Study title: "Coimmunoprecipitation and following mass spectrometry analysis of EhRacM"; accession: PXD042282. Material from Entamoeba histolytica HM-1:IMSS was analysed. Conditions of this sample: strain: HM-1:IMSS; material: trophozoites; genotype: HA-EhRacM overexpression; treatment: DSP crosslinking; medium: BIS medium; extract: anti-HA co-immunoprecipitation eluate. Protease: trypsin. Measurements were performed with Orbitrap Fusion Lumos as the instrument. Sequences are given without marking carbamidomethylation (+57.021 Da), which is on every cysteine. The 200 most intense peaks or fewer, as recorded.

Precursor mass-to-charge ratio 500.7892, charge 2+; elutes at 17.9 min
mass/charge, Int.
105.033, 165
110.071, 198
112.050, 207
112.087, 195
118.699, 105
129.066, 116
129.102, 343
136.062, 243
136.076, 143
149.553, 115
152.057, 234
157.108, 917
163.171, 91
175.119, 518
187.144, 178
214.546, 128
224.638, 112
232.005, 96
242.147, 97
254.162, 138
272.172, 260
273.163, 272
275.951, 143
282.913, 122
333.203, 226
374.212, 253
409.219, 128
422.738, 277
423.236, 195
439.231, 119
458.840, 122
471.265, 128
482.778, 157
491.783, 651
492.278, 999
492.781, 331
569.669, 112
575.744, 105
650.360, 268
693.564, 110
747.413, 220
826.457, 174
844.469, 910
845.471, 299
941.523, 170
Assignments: 112.087 (imm R-NH3) | 157.108 (y1-H2O) | 175.119 (y1) | 224.638 (b4^2) | 254.162 (b2) | 273.163 (b5^2) | 333.203 (b3-H2O) | 374.212 (y7^2) | 422.738 (y8^2) | 423.236 (y8^2 isotope) | 439.231 (y4-NH3) | 491.783 (parent-H2O^2) | 492.278 (parent-NH3^2) | 492.781 (parent-NH3^2 isotope) | 650.360 (y6) | 747.413 (y7) | 826.457 (b8) | 844.469 (y8) | 845.471 (y8 isotope)
Hits:
- RPPPPPPSR (prob. 0.99)
Mods: none
Formula: C45H73N15O11
Calculated mass: 999.5614 Da
Explained intensity: 64%
Bond coverage: 6 of 8
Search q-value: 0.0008
Measured neutral mass: 999.564 Da